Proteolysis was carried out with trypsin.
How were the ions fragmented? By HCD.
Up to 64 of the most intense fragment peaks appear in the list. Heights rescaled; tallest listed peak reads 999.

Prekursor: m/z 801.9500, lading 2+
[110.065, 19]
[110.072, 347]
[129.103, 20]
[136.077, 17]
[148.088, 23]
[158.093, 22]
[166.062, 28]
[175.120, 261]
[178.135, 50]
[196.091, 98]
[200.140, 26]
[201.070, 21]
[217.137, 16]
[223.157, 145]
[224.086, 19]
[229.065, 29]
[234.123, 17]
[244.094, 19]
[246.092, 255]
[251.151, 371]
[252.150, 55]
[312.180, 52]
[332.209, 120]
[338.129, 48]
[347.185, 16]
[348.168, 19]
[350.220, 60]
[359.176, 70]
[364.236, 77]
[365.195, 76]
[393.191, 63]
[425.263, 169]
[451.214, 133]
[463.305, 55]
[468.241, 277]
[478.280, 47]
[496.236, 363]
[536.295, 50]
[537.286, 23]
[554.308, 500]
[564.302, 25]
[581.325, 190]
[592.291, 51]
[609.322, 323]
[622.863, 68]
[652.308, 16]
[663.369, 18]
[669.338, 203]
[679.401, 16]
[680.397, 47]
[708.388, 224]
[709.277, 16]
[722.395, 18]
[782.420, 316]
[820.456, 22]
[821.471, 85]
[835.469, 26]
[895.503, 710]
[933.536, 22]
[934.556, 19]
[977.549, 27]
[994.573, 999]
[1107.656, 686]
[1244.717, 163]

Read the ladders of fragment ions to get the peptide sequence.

Precursor neutral mass is 1601.885 Da (m/z 801.9500, charge state 2+).

y fragments, read from the C-terminus, starting with one water and one proton (19.018):
y1 175.120: +156.102 = R
y2 312.180: +137.060 = H
y3 425.263: +113.083 = L/I
y4 554.308: +129.045 = E
y5 669.338: +115.030 = D
y6 782.420: +113.082 = L/I
y7 895.503: +113.083 = L/I
y8 994.573: +99.070 = V
y9 1107.656: +113.083 = L/I
y10 1244.717: +137.061 = H
Between the last y ion and the whole peptide (MH+): 358.18 = an open gap

b ions: N-terminus first, starting mass one proton (1.007):
b2 246.092: +245.085 = a gap consistent with M + N
b3 359.176: +113.084 = L/I
b4 496.236: +137.060 = H
b5 609.322: +113.086 = L/I
b6 708.388: +99.066 = V
b7 821.471: +113.083 = L/I
b8 934.556: +113.085 = L/I

Result: [gap 245.085]LHLVLLDELHR, incomplete where a mass is shown. Each L may be isoleucine.

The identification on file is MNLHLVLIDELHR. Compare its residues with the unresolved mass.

Gap 245.085 -> MN (245.083)
The peptide's calculated mass is 1601.871 Da.

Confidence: 99%
Assigned peaks: 110.072 -> immonium H, 158.093 -> y1-NH3, 175.120 -> y1, 223.157 -> int LH-CO, 229.065 -> b2-NH3, 246.092 -> b2, 251.151 -> int LH, 312.180 -> y2, 350.220 -> int HLV, 359.176 -> b3, 364.236 -> int LHL, 365.195 -> int NLH, 425.263 -> y3, 463.305 -> int LHLV, 468.241 -> a4, 478.280 -> int NLHL, 496.236 -> b4, 536.295 -> y4-H2O, 537.286 -> y4-NH3, 554.308 -> y4, 581.325 -> a5, 592.291 -> b5-NH3, 609.322 -> b5, 622.863 -> y10++, 652.308 -> y5-NH3, 669.338 -> y5, 679.401 -> y11++, 680.397 -> a6, 708.388 -> b6, 782.420 -> y6, 821.471 -> b7, 895.503 -> y7, 934.556 -> b8, 977.549 -> y8-NH3, 994.573 -> y8, 1107.656 -> y9, 1244.717 -> y10